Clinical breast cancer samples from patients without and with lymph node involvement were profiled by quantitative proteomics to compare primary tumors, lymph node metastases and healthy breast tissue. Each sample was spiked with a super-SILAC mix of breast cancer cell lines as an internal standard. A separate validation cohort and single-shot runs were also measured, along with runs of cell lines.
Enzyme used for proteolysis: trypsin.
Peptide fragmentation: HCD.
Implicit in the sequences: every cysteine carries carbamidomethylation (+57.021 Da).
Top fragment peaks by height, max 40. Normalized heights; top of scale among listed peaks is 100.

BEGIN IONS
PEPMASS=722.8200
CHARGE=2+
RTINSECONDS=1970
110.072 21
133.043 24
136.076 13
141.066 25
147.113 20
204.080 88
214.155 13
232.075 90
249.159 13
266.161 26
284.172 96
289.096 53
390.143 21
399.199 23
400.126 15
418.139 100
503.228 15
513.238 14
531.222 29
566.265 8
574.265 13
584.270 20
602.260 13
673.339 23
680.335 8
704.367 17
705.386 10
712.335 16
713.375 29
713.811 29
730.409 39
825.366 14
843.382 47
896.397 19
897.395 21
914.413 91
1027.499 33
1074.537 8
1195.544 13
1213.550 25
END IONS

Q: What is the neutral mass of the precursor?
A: With 1.00728 as the proton mass, (m/z − 1.00728) × 2 = 1443.625 Da.

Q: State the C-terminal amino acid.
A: Lysine, symbol K.

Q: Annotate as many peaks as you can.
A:
  147.113 y1 +K
  284.172 y2 +H
  399.199 y3 +N[Deamidated]
  513.238 y4 +N
  712.335 y6 +QA
  843.382 y7 +M
  914.413 y8 +A
  1027.499 y9 +I
  232.075 b2 +CA
  289.096 b3 +G
  418.139 b4 +E
  531.222 b5 +I
  602.260 b6 +A
  266.161 y2-H2O
  897.395 y8-NH3
  1195.544 y11-H2O
  400.126 b4-H2O
  133.043 a1
  204.080 a2
  390.143 a4
  503.228 a5
  574.265 a6
  713.811 precursor-H2O++
  110.072 imm. H

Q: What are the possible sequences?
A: CAGEIAMQANN[Deamidated]HK (98%)